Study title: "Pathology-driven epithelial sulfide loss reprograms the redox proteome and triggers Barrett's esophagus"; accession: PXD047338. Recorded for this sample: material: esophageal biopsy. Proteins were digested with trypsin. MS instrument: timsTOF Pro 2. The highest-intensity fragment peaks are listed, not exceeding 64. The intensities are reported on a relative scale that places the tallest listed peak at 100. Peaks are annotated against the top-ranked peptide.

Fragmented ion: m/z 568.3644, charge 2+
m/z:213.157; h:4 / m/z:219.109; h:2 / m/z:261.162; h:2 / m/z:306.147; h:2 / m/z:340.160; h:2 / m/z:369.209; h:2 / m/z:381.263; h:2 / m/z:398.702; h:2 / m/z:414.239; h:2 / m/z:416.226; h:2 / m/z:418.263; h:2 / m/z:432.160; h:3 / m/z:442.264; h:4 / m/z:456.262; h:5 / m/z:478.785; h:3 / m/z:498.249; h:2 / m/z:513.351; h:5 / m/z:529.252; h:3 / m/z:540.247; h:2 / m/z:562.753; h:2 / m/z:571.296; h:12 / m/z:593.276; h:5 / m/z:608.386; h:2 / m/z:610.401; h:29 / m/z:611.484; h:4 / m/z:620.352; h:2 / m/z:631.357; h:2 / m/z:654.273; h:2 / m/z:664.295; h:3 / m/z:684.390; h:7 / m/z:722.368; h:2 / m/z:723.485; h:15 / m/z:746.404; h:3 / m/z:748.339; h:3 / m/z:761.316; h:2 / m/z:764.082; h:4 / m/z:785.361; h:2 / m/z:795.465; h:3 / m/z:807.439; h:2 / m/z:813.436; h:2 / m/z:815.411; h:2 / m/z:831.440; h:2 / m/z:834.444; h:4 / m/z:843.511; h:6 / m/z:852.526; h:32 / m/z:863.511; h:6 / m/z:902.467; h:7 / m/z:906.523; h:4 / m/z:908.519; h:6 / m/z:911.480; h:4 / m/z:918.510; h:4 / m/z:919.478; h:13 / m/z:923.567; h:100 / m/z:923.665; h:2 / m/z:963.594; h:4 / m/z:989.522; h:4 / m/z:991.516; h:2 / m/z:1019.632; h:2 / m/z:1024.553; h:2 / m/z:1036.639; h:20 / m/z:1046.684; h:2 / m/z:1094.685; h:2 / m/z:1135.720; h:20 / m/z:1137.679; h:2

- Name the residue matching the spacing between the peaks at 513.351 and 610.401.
  The residue matching the gap of 97.050 is proline (P), residue mass 97.053.

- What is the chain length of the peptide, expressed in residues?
  Residue count: 10.

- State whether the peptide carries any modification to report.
  No, there is none to report.

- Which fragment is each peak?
  213.157	b2
418.263	y7-NH3^2
513.351	y4
610.401	y5
723.485	y6
852.526	y7
906.523	y8-NH3
923.567	y8
1019.632	y9-NH3
1036.639	y9
1135.720	parent

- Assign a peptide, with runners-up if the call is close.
  VLAEIPRPLK
Posterior probability: 0.99
Also possible: none close

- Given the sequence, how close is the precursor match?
  Referenced to the computed m/z of 568.3635, the error is +1.6 ppm.